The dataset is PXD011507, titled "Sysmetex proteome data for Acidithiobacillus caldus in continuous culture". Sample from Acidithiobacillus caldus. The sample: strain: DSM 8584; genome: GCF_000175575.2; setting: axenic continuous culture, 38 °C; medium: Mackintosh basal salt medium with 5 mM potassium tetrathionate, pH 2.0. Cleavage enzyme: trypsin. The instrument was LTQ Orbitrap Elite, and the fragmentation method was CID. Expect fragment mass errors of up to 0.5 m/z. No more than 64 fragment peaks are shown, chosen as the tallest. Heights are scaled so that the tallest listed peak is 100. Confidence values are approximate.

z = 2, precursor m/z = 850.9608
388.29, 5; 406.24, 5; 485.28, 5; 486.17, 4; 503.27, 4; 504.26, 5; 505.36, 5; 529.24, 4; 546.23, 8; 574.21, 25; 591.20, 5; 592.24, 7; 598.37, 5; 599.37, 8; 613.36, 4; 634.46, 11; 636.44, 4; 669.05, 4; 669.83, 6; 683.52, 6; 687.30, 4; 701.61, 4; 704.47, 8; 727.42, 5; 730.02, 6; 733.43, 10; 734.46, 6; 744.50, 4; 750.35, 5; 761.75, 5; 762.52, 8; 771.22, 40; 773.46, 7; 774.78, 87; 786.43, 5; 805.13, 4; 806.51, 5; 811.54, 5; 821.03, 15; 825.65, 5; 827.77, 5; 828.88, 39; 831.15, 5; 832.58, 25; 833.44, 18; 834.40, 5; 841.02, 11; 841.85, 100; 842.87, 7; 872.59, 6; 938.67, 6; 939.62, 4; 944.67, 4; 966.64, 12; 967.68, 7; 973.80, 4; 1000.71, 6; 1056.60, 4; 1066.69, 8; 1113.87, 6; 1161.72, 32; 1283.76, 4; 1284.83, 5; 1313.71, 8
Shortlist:
* ELTDELKQQLDAAVK 99%
PTMs: none
Chemical formula: C73H125N19O27
Calculated monoisotopic mass: 1699.8992 Da
Cleavages seen: 5 of 14
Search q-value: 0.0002
Protein match: ATP synthase subunit alpha (atpA, A0A1E7YX58)
Taxon: Acidithiobacillus caldus
Observed mass: 1699.907 Da
Residues the ladder does not order: E1-L6, Q9-L10, A12-K15
Matched peaks:
388.29, 5 [y4]; 406.24, 5 [none]; 485.28, 5 [y5-H2O]; 486.17, 4 [none]; 503.27, 4 [y5]; 504.26, 5 [none]; 505.36, 5 [none]; 529.24, 4 [none]; 546.23, 8 [none]; 574.21, 25 [none]; 591.20, 5 [none]; 592.24, 7 [none]; 598.37, 5 [y6-H2O]; 599.37, 8 [y6-NH3]; 613.36, 4 [none]; 634.46, 11 [none]; 636.44, 4 [none]; 669.05, 4 [none]; 669.83, 6 [none]; 683.52, 6 [none]; 687.30, 4 [none]; 701.61, 4 [none]; 704.47, 8 [none]; 727.42, 5 [y7-NH3]; 730.02, 6 [none]; 733.43, 10 [none]; 734.46, 6 [none]; 744.50, 4 [y7]; 750.35, 5 [none]; 761.75, 5 [none]; 762.52, 8 [none]; 771.22, 40 [none]; 773.46, 7 [none]; 774.78, 87 [none]; 786.43, 5 [none]; 805.13, 4 [none]; 806.51, 5 [none]; 811.54, 5 [b7-H2O]; 821.03, 15 [none]; 825.65, 5 [none]; 827.77, 5 [none]; 828.88, 39 [none]; 831.15, 5 [none]; 832.58, 25 [none]; 833.44, 18 [none]; 834.40, 5 [none]; 841.02, 11 [none]; 841.85, 100 [precursor-H2O^2+]; 842.87, 7 [none]; 872.59, 6 [y8]; 938.67, 6 [none]; 939.62, 4 [none]; 944.67, 4 [none]; 966.64, 12 [none]; 967.68, 7 [none]; 973.80, 4 [none]; 1000.71, 6 [y9]; 1056.60, 4 [none]; 1066.69, 8 [none]; 1113.87, 6 [none]; 1161.72, 32 [none]; 1283.76, 4 [none]; 1284.83, 5 [none]; 1313.71, 8 [b11]